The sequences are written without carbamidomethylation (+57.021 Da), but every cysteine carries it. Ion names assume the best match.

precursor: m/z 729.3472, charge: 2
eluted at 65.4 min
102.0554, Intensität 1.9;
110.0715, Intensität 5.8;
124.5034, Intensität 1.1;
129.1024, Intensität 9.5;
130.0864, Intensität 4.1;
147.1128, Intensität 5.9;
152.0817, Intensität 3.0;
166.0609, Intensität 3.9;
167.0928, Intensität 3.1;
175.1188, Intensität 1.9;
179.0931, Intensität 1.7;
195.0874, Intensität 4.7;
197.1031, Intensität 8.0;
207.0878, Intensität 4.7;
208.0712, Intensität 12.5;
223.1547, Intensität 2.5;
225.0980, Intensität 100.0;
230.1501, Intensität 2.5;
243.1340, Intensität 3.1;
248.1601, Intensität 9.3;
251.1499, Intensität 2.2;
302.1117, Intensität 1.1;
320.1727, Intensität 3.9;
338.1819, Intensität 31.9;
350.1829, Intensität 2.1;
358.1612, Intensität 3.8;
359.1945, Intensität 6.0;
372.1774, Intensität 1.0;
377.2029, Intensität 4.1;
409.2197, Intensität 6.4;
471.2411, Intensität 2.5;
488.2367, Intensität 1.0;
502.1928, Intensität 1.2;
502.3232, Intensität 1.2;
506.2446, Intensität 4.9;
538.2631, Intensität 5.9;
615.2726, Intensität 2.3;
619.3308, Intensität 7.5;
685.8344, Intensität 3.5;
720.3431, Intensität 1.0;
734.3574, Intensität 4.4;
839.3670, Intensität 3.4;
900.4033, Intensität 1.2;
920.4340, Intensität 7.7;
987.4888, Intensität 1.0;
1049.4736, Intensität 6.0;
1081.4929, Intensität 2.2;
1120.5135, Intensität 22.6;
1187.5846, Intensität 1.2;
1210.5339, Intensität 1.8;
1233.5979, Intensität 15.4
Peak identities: 147.1128 y1, 248.1601 y2, 377.2029 y3, 506.2446 y4, 619.3308 y5, 734.3574 y6, 920.4340 y7, 1049.4736 y8, 1120.5135 y9, 1233.5979 y10, 685.8344 y11^2, 225.0980 b2, 338.1819 b3, 409.2197 b4, 538.2631 b5, 839.3670 b7, 1081.4929 b9, 1210.5339 b10, 129.1024 y1-H2O, 130.0864 y1-NH3, 230.1501 y2-H2O, 359.1945 y3-H2O, 488.2367 y4-H2O, 207.0878 b2-H2O, 320.1727 b3-H2O, 197.1031 a2, 720.3431 precursor-H2O^2, 223.1547 int. HI-CO, 243.1340 int. LE, 251.1499 int. HI, 302.1117 int. WD, 358.1612 int. DLE, 372.1774 int. LEE, 502.1928 int. AEWD, 102.0554 E immonium, 110.0715 H immonium
Proposed sequence: SHIAEWDLEETK
Est. probability: 99%
Elemental formula: C64H96N16O23; Calculated monoisotopic mass: 1456.6834 Da; Matched intensity: 88%; Bond coverage: 11 of 11

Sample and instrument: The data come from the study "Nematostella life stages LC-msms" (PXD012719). Species: Nematostella vectensis. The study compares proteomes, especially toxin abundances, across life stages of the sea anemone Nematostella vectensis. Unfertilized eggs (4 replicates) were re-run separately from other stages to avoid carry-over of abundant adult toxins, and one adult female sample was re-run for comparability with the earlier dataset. Proteins were proteolysed with trypsin. Note that the data were acquired on Q Exactive with HCD fragmentation.